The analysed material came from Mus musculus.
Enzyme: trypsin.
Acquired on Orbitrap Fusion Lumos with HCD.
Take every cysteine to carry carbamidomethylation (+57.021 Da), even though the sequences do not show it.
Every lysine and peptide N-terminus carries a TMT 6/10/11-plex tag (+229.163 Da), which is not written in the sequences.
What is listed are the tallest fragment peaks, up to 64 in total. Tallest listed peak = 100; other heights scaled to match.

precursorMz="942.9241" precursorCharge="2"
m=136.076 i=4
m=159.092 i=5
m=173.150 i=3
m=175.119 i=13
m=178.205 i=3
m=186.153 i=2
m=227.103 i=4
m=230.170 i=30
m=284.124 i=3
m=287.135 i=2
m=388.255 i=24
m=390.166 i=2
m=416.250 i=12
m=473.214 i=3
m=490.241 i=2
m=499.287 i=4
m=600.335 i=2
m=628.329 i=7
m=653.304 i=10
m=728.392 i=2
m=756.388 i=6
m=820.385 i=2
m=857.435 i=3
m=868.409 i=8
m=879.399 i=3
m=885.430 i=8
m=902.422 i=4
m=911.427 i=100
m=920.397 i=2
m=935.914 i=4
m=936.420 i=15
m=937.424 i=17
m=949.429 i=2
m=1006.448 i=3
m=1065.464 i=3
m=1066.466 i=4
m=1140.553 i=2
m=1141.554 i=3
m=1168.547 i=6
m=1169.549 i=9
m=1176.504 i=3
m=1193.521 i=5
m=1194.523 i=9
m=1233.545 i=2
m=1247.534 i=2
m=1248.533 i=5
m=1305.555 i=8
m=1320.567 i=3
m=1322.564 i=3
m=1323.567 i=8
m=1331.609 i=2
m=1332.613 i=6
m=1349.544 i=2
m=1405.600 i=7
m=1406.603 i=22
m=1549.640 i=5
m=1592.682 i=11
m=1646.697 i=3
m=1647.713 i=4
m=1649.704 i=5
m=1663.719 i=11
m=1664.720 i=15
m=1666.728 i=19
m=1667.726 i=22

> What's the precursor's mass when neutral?
Subtract 1.00728 from the m/z and multiply the result by 2: 1883.834 Da.

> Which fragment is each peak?
y1 (175.119), y3 (490.241), y4 (653.304), y6 (879.399), y7 (936.420), y8 (1065.464), y9 (1193.521), y10 (1322.564), b1 (416.250), b4 (820.385), b5 (949.429), b6 (1006.448), y2-NH3 (287.135), y3-NH3 (473.214), y9-NH3 (1176.504), y11-CH4SO (1405.600), b2-CH4SO (499.287), b3-CH4SO (628.329), b4-CH4SO (756.388), b5-CH4SO (885.430), b8-CH4SO (1168.547), b9-CH4SO (1331.609), a1 (388.255), int(EGP) (284.124), int(PEY) (390.166), Imm-Y (136.076), Imm-W (159.092), intact tag (230.170), y7+i (937.424)

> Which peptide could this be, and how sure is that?
WM(ox)EQEGPEYWER, 99%

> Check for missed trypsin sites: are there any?
The peptide contains none.

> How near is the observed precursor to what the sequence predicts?
Against the calculated m/z of 942.9248, the error is -0.8 ppm.